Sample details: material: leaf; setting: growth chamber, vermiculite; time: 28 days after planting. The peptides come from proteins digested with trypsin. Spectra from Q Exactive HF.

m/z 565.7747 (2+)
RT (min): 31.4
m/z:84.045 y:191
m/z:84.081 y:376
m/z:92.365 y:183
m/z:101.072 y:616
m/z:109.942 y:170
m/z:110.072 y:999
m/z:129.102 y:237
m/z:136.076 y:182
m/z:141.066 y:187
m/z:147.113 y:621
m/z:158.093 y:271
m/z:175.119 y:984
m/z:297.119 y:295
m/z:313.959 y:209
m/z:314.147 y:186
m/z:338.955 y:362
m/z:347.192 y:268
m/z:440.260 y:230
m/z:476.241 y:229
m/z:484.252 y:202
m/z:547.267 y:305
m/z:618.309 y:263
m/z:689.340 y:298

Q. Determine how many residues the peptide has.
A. 11 residues.

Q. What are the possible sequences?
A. ANQQAAAEAEK
Confidence: very strong, 99%

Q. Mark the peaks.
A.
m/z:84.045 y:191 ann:Imm-E-18
m/z:84.081 y:376 ann:Imm-K-17
m/z:92.365 y:183 ann:?
m/z:101.072 y:616 ann:Imm-Q
m/z:109.942 y:170 ann:?
m/z:110.072 y:999 ann:?
m/z:129.102 y:237 ann:y1-18
m/z:136.076 y:182 ann:?
m/z:141.066 y:187 ann:?
m/z:147.113 y:621 ann:y1
m/z:158.093 y:271 ann:a2
m/z:175.119 y:984 ann:?
m/z:297.119 y:295 ann:b3-17
m/z:313.959 y:209 ann:?
m/z:314.147 y:186 ann:b3
m/z:338.955 y:362 ann:?
m/z:347.192 y:268 ann:y3
m/z:440.260 y:230 ann:?
m/z:476.241 y:229 ann:y4
m/z:484.252 y:202 ann:?
m/z:547.267 y:305 ann:y5
m/z:618.309 y:263 ann:y6
m/z:689.340 y:298 ann:y7